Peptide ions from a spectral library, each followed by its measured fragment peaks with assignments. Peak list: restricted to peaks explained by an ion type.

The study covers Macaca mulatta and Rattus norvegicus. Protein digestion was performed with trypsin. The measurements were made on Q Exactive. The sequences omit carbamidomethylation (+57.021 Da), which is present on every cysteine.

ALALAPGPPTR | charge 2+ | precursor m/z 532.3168
86.097	233	L/I immonium
127.086	10	int(PG-CO)
155.081	13	int(PG)
157.133	264	a2
175.119	55	y1
185.128	363	b2
256.165	501	b3
282.179	61	int(LAP)
298.210	14	int(LAL)
312.675	77	y6^2+
341.253	62	a4
369.248	87	b4
412.290	39	a5
440.286	12	b5
453.242	15	y4-NH3
470.267	47	y4
527.290	55	y5
607.319	47	y6-NH3
624.344	999	y6
695.381	267	y7
808.464	128	y8
879.499	179	y9
P(correct): 99%